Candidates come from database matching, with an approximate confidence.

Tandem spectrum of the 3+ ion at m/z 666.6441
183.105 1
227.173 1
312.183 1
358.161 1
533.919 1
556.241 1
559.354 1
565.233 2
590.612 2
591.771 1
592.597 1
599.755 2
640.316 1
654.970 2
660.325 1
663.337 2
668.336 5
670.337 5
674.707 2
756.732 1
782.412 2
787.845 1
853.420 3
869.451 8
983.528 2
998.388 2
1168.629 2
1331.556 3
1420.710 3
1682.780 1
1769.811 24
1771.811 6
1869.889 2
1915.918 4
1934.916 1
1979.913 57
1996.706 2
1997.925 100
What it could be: {"EVSM[Oxidation]DDHK[Carboxymethyl]LSLDELHR": "40%"}
Peak assignments: 312.183 y2, 556.241 b9-H2O++, 590.612 y14+++, 599.755 b10-H2O++, 782.412 y6, 869.451 y7, 998.388 b8-H2O, 1168.629 y9, 1420.710 y11, 1682.780 y13, 1769.811 y14, 1997.925 precursor

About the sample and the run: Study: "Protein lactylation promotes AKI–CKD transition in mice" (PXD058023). In terms of species, the sample is from Mus musculus. Recorded for this sample: material: kidney. Proteins were subjected to digestion with trypsin. Recorded on timsTOF Pro. The software merged each recognised isotope cluster into one peak at charge 1.